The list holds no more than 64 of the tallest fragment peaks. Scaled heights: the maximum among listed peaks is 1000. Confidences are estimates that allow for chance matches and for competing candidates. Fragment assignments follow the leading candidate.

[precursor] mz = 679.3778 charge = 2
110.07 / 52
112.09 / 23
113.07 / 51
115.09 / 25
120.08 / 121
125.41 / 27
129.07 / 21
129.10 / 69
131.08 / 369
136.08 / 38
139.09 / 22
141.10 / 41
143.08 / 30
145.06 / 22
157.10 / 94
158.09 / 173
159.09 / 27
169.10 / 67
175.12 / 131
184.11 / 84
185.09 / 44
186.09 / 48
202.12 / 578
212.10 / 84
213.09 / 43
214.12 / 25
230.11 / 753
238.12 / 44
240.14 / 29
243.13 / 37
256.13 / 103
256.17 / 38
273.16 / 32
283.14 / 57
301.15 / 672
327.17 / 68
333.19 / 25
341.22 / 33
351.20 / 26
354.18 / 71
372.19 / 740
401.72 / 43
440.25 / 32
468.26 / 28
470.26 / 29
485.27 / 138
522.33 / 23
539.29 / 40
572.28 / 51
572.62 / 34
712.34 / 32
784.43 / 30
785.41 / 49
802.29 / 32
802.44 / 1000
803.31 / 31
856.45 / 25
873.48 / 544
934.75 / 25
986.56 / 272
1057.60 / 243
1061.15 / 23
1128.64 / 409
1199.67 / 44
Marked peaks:
175.12: y1 +R
333.19: y3 +SA
802.44: y8
401.72: y8^2
873.48: y9 +A
986.56: y10 +L
1057.60: y11 +A
1128.64: y12 +A
1199.67: y13 +A
230.11: b2 +(+57.02)-TA
301.15: b3 +A
372.19: b4 +A
485.27: b5 +L
158.09: y1-NH3
784.43: y8-H2O
785.41: y8-NH3
856.45: y9-NH3
212.10: b2-H2O
283.14: b3-H2O
354.18: b4-H2O
131.08: a1
202.12: a2
273.16: a3
115.09: int AA-CO
141.10: int AP-CO
143.08: int AA
169.10: int AP
214.12: int AAA
238.12: int PAS-H2O
240.14: int APA
256.13: int PAS
256.17: int AAL
327.17: int APAS
470.26: int PASLT
112.09: immonium R-NH3
First choice: (+57.02)-TAAALAPASLTSAR, probability 0.80
Neutral mass: 1356.741 Da

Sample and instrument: Organisms in this study: Escherichia coli and Homo sapiens. The study presents Orthogonal Organic Phase Separation (OOPS), a method that enriches RNA-binding proteins from the interface of an acid guanidinium-phenol-chloroform extraction, for proteomics. It is applied to human cell lines and E. coli, including UV-crosslinked versus non-crosslinked samples and a cell-cycle arrest model. Recorded for this sample: strain: HEK-293; material: cells; method: Q Exactive, data-dependent HCD, unlabeled. Protease: trypsin. Dissociation method: HCD.